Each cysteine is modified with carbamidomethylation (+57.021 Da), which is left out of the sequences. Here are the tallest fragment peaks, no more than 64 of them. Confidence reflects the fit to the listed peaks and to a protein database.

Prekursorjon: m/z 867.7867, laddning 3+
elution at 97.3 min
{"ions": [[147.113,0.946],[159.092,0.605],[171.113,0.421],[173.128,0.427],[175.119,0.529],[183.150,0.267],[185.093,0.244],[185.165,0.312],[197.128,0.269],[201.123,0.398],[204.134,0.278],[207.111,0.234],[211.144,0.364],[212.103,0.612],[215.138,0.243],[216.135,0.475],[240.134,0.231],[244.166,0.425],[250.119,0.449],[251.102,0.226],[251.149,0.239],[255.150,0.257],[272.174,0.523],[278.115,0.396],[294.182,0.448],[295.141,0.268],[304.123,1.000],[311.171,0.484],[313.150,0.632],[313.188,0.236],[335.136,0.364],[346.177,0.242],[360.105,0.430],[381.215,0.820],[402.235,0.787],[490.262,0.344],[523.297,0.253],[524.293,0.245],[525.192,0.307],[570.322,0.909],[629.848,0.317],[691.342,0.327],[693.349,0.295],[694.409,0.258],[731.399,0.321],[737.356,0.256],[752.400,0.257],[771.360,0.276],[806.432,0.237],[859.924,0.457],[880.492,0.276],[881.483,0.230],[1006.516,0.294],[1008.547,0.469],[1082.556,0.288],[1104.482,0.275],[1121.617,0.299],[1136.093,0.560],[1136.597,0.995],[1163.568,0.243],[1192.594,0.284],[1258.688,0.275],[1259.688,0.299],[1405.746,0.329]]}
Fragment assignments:
147.113: y1
159.092: imm. W
294.182: y2
311.171: int. PNV
313.150: b3-18
313.188: int. SKP
381.215: y3
629.848: y10^2
694.409: y6
880.492: y7
1008.547: y8
1121.617: y9
1136.093: y19^2
1136.597: y19^2 13C
1258.688: y10
1259.688: y10 13C
1405.746: y11
Likeliest peptide: DSKPNVVNDNIFHIQWSLISFK
How sure: 90%
Next best: n/a
Modified residues: none
Formula: C120H181N31O34
Monoisotopic mass: 2600.3387 Da
Precursor error: -0.2 ppm
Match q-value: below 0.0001
Species: Bos taurus
Order not shown by the fragments: D1-K3, P4-I11, S17-I19

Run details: Species sampled: Bos taurus. Sample conditions: material: anterior pituitary; time: 21 weeks of age. The digestion used trypsin. Note that the data were acquired on Q Exactive HF with HCD fragmentation.